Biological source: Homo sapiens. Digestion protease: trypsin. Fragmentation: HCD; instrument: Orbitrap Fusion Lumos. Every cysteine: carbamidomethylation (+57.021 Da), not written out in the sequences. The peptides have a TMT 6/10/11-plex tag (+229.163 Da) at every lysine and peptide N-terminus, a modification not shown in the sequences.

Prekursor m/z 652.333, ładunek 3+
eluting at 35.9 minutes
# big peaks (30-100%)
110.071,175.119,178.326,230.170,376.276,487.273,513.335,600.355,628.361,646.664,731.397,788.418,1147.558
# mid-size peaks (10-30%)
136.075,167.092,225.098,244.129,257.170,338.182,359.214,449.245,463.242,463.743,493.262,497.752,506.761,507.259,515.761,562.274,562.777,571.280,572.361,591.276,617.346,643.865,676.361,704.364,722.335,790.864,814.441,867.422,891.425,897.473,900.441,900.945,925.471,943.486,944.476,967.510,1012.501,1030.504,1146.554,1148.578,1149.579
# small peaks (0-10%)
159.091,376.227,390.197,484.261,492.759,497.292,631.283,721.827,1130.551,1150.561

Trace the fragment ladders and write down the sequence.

Precursor neutral mass is 1953.977 Da (m/z 652.333, charge state 3+).

y series, C-terminal residue first, counted from water plus a proton (19.018):
y1 376.276: +357.258 = K(+229.16)
y2 513.335: +137.059 = H
y3 628.361: +115.026 = D
y4 814.441: +186.080 = W
y5 943.486: +129.045 = E
y6 1030.504: +87.018 = S
Going from the last y ion to the whole peptide (MH+): 924.48 = a stretch that the mass alone does not identify

b series from the N-terminal end, starting value H+ (1.007):
b1 359.214: +358.207 = E with the terminal +229.16
b2 487.273: +128.059 = Q
b3 600.355: +113.082 = L/I
b4 731.397: +131.042 = M
b5 788.418: +57.021 = G
b6 925.471: +137.053 = H
b7 1012.501: +87.030 = S

EQLMGHSEWDHK matches; calculated mass 1953.977 Da. The ladders do not distinguish L from I.

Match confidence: secure
Fragment assignments: tag ion at 230.170, y2 at 513.335, immonium H at 110.071, b5 at 788.418, y1 at 376.276, b3 at 600.355, y3 at 628.361, b4 at 731.397, b2 at 487.273, parent-NH3³⁺ at 646.664, y4 at 814.441, y6 at 1030.504, y7-H2O at 1149.579, y2²⁺ at 257.170, b7-H2O²⁺ at 497.752, b1 at 359.214, b6²⁺ at 463.242, y5 at 943.486, b8-H2O²⁺ 13C at 562.777, b7²⁺ at 506.761, b10²⁺ 13C at 722.335, b8-H2O²⁺ at 562.274, b8²⁺ at 571.280, b6 at 925.471, y6²⁺ at 515.761, a3 at 572.361, b7 at 1012.501, internal-HS at 225.098, immonium W at 159.091, b10²⁺ at 721.827, y7-NH3 at 1150.561